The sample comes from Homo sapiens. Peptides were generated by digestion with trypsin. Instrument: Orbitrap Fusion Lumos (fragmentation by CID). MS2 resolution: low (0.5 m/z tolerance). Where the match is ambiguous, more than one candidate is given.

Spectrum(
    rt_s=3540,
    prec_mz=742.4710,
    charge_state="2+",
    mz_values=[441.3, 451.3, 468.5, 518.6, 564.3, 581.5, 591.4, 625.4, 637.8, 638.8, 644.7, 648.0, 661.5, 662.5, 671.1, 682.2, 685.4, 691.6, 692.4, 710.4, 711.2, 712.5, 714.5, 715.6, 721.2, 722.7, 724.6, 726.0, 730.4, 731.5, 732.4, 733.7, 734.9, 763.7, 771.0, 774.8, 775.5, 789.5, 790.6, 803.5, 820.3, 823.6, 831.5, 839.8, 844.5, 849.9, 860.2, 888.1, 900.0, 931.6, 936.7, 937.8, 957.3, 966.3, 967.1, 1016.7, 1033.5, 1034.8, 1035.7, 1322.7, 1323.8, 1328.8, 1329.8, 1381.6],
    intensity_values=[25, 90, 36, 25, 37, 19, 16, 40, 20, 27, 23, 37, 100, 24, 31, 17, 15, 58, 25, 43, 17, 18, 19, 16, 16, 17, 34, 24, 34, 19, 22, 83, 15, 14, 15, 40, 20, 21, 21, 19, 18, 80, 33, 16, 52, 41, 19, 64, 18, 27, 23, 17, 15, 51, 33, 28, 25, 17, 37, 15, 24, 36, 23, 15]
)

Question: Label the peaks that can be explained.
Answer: y1 = 451.3; y2 = 564.3; y3 = 661.5; y6 = 1016.7; b2 = 581.5; b3 = 710.4; b4 = 823.6; b6 = 1033.5; parent-H2O++ = 733.7; y3 isotope = 662.5; b3 isotope = 711.2

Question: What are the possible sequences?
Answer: (+304.21)-YLEIPLK(+304.21), 0.99

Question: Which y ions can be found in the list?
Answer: y1, y2, y3 and y6.

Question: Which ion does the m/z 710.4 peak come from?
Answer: m/z 710.4 is identified as b3, representing the first 3 residues (YLE), charge 1+.